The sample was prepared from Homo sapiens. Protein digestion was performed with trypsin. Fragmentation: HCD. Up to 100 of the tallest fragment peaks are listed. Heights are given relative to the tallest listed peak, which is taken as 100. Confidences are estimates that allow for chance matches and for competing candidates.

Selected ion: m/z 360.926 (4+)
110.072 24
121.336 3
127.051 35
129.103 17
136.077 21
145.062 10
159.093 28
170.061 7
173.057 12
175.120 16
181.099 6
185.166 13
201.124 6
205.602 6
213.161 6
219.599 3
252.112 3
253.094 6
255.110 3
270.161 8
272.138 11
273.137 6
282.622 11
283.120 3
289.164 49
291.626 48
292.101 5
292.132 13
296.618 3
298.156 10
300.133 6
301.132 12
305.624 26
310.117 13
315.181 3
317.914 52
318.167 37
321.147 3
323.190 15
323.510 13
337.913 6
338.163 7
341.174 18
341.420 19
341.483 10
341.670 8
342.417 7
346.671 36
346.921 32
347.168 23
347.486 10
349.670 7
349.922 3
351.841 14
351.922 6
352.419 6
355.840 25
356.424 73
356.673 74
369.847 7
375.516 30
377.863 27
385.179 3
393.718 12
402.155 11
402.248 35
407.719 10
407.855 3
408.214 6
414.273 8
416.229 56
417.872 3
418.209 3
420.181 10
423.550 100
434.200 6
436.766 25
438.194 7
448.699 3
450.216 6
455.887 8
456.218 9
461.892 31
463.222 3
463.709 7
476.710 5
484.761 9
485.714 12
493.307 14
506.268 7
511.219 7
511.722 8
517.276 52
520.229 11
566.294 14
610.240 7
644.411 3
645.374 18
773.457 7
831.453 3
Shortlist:
- GDHYHWKDLNR [near certain]
Molecular formula: C64H89N21O18
Monoisotopic mass: 1439.6694 Da
Species: Homo sapiens
Stretches of unproven order: none
Explained peaks: imm(H) = 110.072 | imm(Y) = 136.077 | a2 = 145.062 | imm(W) = 159.093 | b2 = 173.057 | y1 = 175.120 | internal DH = 253.094 | y2-NH3 = 272.138 | internal HY-CO = 273.137 | y2 = 289.164 | b5-H2O 2+ = 296.618 | internal HY = 301.132 | b5 2+ = 305.624 | b3 = 310.117 | internal WK = 315.181 | y9 4+ = 317.914 | y9 4+ M+1 = 318.167 | y5 2+ = 323.190 | y7 3+ = 323.510 | y10 4+ = 346.671 | y10 4+ M+1 = 346.921 | parent-H2O 4+ = 356.424 | parent-NH3 4+ = 356.673 | y8 3+ = 377.863 | y3 = 402.248 | y6-NH3 2+ = 407.719 | y6 2+ = 416.229 | y9 3+ = 423.550 | internal HYH = 438.194 | y10 3+ = 461.892 | y7 2+ = 484.761 | b8-H2O 2+ = 511.219 | b8-H2O 2+ M+1 = 511.722 | y4 = 517.276 | b8 2+ = 520.229 | y8 2+ = 566.294 | b5 = 610.240 | y5 = 645.374 | y6 = 831.453